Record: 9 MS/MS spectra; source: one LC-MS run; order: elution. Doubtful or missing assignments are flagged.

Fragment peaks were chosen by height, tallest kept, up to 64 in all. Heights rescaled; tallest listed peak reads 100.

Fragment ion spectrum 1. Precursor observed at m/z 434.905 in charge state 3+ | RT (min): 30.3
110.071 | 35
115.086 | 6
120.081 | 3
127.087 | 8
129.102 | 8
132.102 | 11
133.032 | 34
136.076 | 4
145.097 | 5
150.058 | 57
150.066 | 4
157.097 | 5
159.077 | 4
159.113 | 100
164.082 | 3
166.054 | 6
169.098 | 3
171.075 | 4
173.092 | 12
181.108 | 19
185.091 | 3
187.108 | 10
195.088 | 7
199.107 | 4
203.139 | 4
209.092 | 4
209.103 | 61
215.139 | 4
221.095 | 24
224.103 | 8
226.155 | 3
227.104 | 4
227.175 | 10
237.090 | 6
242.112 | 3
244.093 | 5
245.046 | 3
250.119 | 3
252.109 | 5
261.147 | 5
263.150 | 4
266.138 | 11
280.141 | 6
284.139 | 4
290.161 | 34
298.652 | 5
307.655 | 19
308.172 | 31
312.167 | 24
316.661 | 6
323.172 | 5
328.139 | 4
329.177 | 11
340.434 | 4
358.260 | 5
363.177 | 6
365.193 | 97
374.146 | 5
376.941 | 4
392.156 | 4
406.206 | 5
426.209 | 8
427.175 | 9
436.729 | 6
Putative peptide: none found
Neutral mass: 1301.693 Da

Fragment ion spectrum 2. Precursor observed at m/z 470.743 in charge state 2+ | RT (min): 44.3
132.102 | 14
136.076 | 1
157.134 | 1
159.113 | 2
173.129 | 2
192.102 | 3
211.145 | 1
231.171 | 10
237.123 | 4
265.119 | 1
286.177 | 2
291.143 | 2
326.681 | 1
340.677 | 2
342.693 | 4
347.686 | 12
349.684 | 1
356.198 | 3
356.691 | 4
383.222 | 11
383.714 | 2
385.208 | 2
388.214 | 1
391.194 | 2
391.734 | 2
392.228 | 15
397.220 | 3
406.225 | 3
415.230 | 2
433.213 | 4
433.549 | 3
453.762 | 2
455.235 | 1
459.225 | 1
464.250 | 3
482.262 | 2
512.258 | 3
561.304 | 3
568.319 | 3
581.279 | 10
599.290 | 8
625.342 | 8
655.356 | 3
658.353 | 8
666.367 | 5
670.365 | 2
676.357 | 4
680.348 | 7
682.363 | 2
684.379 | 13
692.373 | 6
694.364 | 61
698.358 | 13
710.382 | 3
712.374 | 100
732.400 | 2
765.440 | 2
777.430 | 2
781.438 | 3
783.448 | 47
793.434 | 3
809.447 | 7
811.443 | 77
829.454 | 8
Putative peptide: YTPPPPPTA, 0.30; MPPRPPM[Oxidation]V, 0.15; DLGVPPPVM[Oxidation], 0.10
Neutral mass: 939.471 Da
Explained peaks (first sequence):
imm Y 136.076
a2 237.123
b2 265.119
y4 385.208
b4 459.225
y5-H2O 464.250
y5 482.262
y6-H2O 561.304
y7-H2O 658.353
Further peaks fit a co-eluting peptide: SPRNISPGL/2 at m/z 470.76, with y1 132.102, y3 286.177, b4 455.235, b5 568.319, b6 655.356

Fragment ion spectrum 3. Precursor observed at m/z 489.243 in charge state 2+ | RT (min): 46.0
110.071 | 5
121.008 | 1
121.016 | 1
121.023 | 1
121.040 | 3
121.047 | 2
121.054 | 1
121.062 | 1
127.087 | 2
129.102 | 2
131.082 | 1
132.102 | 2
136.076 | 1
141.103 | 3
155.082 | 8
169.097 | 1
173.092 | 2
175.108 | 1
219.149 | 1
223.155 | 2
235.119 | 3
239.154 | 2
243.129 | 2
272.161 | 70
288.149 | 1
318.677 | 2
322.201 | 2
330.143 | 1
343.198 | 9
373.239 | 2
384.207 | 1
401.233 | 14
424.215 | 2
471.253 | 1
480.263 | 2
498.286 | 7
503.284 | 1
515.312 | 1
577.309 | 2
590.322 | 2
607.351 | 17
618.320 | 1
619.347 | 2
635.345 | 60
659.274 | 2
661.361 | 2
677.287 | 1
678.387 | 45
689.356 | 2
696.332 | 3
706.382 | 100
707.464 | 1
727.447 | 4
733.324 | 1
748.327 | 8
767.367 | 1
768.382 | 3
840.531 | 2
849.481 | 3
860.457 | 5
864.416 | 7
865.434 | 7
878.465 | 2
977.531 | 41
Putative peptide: none found
Neutral mass: 976.471 Da
Some peaks fit a peptide that may have been co-isolated: RMLPHAPGV/2 at m/z 489.27, with y2 175.108, y3 272.161, b2 288.149, y4 343.198, b3 401.233, b4 498.286, y6 577.309, b5 635.345, b6 706.382, b8 860.457

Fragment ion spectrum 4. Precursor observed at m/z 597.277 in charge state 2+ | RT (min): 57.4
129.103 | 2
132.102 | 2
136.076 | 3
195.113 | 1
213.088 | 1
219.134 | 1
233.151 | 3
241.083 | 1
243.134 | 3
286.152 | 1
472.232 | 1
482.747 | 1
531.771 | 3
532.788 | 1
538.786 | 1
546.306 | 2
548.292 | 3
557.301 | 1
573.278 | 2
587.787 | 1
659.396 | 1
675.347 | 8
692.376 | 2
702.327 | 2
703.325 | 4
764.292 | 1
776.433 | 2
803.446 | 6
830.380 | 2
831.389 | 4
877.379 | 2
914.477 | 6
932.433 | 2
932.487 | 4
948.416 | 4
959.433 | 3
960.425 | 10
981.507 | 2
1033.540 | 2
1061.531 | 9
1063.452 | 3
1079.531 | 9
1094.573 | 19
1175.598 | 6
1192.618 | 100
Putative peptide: no confident match
Neutral mass: 1192.539 Da

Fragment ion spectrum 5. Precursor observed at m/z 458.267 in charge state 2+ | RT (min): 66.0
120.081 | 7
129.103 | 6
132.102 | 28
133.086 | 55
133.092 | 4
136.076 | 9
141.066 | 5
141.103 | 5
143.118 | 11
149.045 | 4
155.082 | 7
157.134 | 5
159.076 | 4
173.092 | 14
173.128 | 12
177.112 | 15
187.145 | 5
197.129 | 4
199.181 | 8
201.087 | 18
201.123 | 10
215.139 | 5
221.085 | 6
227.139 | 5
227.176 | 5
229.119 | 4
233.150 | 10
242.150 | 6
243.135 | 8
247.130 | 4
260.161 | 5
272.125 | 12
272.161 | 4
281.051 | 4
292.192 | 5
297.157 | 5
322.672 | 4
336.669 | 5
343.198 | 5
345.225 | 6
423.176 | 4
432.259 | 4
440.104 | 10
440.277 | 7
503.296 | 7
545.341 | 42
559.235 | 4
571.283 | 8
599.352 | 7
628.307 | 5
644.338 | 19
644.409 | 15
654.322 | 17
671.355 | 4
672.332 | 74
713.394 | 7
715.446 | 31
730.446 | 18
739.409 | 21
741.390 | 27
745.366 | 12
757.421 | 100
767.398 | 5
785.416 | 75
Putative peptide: AEAVSLGRL, 0.90
Mods: none; Chemical formula: C39H70N12O13; Calculated monoisotopic mass: 914.5185 Da; Source protein: WD repeat-containing protein 81 (WDR81, Q562E7); Taxon: Homo sapiens; Neutral mass: 914.519 Da
Explained peaks:
y1 132.102
a2 173.092
b2 201.087
b3 272.125
y3 345.225
y5 545.341
y6 644.409
y7 715.446
b8-NH3 767.398

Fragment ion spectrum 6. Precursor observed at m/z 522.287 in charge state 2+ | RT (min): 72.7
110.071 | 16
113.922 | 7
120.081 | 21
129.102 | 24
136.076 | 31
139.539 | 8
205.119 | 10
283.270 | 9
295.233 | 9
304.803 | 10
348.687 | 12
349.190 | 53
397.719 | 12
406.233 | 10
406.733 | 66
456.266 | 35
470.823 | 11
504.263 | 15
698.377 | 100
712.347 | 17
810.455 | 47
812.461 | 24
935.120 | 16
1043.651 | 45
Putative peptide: no peptide assigned
Neutral mass: 1042.559 Da

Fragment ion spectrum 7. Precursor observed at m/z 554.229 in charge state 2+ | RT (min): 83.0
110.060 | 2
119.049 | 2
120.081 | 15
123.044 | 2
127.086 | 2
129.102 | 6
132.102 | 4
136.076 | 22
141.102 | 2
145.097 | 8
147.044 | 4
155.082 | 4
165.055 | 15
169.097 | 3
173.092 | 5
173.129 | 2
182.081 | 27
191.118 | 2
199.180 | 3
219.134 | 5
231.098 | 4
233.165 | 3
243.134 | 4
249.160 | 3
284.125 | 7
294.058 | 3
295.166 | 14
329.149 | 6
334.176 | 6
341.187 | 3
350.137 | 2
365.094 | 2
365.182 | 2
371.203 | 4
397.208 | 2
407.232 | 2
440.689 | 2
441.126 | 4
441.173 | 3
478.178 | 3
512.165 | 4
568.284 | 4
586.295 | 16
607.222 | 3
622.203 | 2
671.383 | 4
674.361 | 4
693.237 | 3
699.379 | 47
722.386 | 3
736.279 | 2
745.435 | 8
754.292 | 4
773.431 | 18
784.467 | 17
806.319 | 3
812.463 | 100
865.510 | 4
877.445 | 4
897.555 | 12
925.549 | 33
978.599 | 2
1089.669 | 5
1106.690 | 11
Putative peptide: none found
Neutral mass: 1106.443 Da

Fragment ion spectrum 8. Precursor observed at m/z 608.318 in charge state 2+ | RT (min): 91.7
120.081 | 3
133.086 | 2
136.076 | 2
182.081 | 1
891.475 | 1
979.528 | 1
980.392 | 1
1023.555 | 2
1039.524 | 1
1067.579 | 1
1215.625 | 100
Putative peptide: no confident match
Neutral mass: 1214.621 Da

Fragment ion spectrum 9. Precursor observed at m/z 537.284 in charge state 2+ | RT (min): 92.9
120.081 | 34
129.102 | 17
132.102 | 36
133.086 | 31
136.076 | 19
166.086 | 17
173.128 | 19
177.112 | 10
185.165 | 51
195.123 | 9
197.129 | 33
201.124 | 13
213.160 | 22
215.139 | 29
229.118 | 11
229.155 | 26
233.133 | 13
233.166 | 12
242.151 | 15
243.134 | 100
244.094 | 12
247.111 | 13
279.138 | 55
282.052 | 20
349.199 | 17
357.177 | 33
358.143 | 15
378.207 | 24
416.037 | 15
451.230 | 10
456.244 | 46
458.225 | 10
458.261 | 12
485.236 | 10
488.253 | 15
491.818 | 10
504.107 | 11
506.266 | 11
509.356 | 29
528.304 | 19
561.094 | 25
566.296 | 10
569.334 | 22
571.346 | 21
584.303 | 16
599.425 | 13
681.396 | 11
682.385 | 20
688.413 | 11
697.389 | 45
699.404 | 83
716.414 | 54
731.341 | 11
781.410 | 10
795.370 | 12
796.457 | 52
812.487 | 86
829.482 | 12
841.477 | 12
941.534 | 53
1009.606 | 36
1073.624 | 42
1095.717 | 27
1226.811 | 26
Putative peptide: no reliable match
Neutral mass: 1072.553 Da
Some peaks fit a peptide that may have been co-isolated: VLQDIQVM[Oxidation]L/2 at m/z 537.80, with y1 132.102, b2 213.160, y2 279.138, y3 378.207, b4 456.244, y4 506.266, b6 697.389, b7 796.457

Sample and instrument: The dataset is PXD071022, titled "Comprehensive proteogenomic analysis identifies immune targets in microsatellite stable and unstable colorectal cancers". The sample comes from Homo sapiens. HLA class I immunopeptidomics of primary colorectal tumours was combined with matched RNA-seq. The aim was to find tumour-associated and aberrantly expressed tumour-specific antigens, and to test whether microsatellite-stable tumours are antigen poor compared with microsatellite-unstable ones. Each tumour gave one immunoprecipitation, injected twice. Recorded for this sample: material: primary tumor tissue (colon); clinical group: colorectal adenocarcinoma; extract: HLA class I peptides (W6/32 immunoprecipitation). No protease step here; the peptides were measured undigested. Analysis was carried out on Orbitrap Ascend.